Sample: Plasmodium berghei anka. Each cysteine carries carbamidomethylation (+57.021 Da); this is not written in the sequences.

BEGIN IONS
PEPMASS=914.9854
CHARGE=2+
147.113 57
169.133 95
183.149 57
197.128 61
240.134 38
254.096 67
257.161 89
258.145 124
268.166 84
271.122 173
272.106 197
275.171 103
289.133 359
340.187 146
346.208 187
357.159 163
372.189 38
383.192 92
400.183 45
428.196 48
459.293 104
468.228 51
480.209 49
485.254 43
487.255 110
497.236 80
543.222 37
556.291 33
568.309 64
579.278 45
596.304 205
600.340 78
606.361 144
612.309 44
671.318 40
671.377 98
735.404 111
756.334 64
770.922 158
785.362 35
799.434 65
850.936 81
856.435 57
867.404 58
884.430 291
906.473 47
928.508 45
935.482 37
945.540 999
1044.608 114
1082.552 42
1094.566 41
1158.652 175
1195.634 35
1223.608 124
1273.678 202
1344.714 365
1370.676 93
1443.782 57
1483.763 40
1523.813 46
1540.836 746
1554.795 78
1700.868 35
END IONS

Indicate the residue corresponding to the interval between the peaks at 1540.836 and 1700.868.
For a gap of 160.032, the match is cysteine (C) with carbamidomethylation, with residue mass 160.031.

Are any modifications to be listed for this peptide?
Nope.

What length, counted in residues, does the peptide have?
The peptide has 16 residues.

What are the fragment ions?
147.113 (y1 +K) | 275.171 (y2 +Q) | 346.208 (y3 +A) | 459.293 (y4 +L) | 606.361 (y5 +F) | 735.404 (y6 +E) | 945.540 (y8 +PI) | 1044.608 (y9 +V) | 1158.652 (y10 +N) | 1273.678 (y11 +D) | 1344.714 (y12 +A) | 1443.782 (y13 +V) | 1540.836 (y14 +P) | 770.922 (y14^2) | 1700.868 (y15 +C) | 850.936 (y15^2) | 289.133 (b2 +KC) | 485.254 (b4 +PV) | 556.291 (b5 +A) | 671.318 (b6 +D) | 785.362 (b7 +N) | 884.430 (b8 +V) | 1094.566 (b10 +PI) | 1223.608 (b11 +E) | 612.309 (b11^2) | 1370.676 (b12 +F) | 1483.763 (b13 +L) | 1554.795 (b14 +A) | 257.161 (y2-H2O) | 258.145 (y2-NH3) | 928.508 (y8-NH3) | 1523.813 (y14-NH3) | 271.122 (b2-H2O) | 272.106 (b2-NH3) | 468.228 (b4-NH3) | 867.404 (b8-NH3) | 856.435 (a8) | 906.473 (precursor-NH3^2) | 169.133 (PV-CO internal) | 197.128 (PV internal) | 268.166 (PVA internal) | 340.187 (PIE internal) | 357.159 (CPV internal) | 383.192 (PVAD internal) | 400.183 (VADN internal) | 428.196 (CPVA internal) | 487.255 (PIEF internal) | 497.236 (PVADN internal) | 596.304 (PVADNV internal) | 600.340 (PIEFL internal) | 671.377 (PIEFLA internal)

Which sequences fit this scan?
KCPVADNVPIEFLAQK (99%)

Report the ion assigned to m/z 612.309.
Ion b11^2 is the peak at m/z 612.309: the first 11 residues (KCPVADNVPIE), charge 2+.

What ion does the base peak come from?
Assignment for m/z 945.540: y8, i.e. the last 8 residues (PIEFLAQK), charge 1+.

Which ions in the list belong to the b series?
b2, b4, b5, b6, b7, b8, b10, b11, b12, b13 and b14.

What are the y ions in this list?
y1, y2, y3, y4, y5, y6, y8, y9, y10, y11, y12, y13, y14 and y15.